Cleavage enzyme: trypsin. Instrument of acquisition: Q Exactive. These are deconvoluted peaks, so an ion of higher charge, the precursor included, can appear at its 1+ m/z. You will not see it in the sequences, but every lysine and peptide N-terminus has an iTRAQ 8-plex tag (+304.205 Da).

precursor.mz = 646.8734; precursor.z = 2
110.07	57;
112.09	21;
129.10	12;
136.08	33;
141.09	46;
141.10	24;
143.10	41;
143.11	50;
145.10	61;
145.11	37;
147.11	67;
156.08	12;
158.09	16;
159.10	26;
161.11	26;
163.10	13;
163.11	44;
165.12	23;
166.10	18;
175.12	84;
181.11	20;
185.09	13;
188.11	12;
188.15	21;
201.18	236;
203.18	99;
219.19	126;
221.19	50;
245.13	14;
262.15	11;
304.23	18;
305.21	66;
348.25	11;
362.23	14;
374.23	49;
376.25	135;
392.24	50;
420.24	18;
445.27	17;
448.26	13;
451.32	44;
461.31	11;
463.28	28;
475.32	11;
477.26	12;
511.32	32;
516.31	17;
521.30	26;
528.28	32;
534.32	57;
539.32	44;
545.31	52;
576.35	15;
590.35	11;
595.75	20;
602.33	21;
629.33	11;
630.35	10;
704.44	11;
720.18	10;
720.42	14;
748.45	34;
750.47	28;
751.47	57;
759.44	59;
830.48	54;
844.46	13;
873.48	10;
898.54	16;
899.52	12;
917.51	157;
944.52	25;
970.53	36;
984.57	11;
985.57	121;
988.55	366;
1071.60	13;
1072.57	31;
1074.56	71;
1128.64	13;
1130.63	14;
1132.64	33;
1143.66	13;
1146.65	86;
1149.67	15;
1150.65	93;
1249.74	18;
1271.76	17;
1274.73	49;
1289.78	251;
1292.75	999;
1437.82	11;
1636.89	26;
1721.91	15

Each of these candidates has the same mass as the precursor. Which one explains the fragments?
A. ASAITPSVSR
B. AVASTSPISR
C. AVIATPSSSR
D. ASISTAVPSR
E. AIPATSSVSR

Option: A; peptide: ASAITPSVSR. Matches among the b and y ions: 10 for A, 5 for B, 5 for C, 7 for D and 5 for E.

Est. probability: 99%
Identified fragments:
ion	m/z
R-NH3 immonium	112.09
y1-NH3+	158.09
y1+	175.12
y2-NH3+	245.13
y2+	262.15
tag ion	305.21
a1+	348.25
b1+	376.25
b2-H2O+	445.27
b2+	463.28
b3-H2O+	516.31
y5-NH3+	528.28
b3+	534.32
y5+	545.31
y6-NH3+	629.33
b5+	748.45
y7+	759.44
y8+	830.48
y9+	917.51
parent+	1292.75